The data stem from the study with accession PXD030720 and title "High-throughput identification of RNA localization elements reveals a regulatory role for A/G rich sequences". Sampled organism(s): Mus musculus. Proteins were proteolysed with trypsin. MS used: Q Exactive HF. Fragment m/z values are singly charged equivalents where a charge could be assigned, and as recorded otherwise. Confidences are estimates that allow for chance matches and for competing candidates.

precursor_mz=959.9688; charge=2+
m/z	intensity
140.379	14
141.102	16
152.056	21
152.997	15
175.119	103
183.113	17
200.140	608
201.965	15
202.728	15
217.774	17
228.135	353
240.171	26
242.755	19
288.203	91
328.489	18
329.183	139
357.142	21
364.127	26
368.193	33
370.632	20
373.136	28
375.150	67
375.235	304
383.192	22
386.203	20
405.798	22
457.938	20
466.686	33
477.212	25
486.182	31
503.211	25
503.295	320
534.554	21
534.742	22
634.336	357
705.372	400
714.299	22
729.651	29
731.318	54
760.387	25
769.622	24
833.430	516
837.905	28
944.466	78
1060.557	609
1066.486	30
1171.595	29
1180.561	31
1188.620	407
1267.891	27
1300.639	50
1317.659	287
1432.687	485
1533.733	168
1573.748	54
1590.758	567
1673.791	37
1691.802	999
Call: NITGTDEQVQQAMQSLR (prob. 0.99)
Elemental formula: C77H131N25O30S
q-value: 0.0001
Taxon: Mus musculus
Measured neutral mass: 1917.923 Da
Assignments:
* 1691.802 = y15
* 1060.557 = y9
* 200.140 = a2
* 1590.758 = y14
* 833.430 = y7
* 1432.687 = y12
* 1188.620 = y10
* 705.372 = y6
* 634.336 = y5
* 228.135 = b2
* 503.295 = y4
* 375.235 = y3
* 1317.659 = y11
* 1533.733 = y13
* 329.183 = b3
* 175.119 = y1
* 288.203 = y2
* 944.466 = y8-NH3
* 375.150 = internal-TGTD
* 731.318 = b7
* 1300.639 = y11-NH3
* 1673.791 = y15-H2O
* 368.193 = b4-H2O
* 1171.595 = y10-NH3
* 373.136 = internal-DEQ
* 714.299 = b7-NH3
* 386.203 = b4